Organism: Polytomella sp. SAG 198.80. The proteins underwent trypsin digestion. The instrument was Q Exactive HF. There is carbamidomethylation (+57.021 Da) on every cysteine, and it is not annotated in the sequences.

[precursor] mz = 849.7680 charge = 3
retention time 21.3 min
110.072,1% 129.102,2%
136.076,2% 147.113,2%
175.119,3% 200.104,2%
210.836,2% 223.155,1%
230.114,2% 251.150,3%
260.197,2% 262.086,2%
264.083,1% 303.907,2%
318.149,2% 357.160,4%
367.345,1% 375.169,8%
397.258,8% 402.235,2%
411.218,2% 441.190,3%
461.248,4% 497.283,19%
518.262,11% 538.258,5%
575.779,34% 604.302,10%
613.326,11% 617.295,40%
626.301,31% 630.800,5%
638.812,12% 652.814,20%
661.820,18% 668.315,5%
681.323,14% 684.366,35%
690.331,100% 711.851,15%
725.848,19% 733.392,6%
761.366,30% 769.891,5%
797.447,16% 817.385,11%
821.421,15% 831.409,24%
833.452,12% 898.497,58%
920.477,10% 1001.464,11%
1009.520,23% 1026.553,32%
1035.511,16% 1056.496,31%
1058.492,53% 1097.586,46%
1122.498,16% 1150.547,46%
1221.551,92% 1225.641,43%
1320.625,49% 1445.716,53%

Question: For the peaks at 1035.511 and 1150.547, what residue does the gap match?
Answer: The interval measures 115.036 and matches aspartate (D), residue mass 115.027.

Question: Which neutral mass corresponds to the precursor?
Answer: With 1.00728 as the proton mass, (m/z − 1.00728) × 3 = 2546.282 Da.

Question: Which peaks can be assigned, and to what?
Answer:
147.113: y_1
260.197: y_2
397.258: y_3
613.326: y_5
684.366: y_6
797.447: y_7
898.497: y_8
1026.553: y_9
1097.586: y_10
1225.641: y_12
821.421: b_7
411.218: b_7(2+)
920.477: b_8
1035.511: b_9
518.262: b_9(2+)
1150.547: b_10
575.779: b_10(2+)
626.301: b_11(2+)
661.820: b_12(2+)
690.331: b_13(2+)
725.848: b_14(2+)
761.366: b_15(2+)
129.102: y_1-H2O
1009.520: y_9-NH3
617.295: b_11-H2O(2+)
652.814: b_12-H2O(2+)
681.323: b_13-H2O(2+)
200.104: int AQ
223.155: int HL-CO
230.114: int QT
251.150: int HL
110.072: imm. H

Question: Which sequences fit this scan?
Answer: LGVHREEVDDTAGAAQTIASEHLK - confident, 99%

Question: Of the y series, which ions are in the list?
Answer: y1, y2, y3, y5, y6, y7, y8, y9, y10 and y12.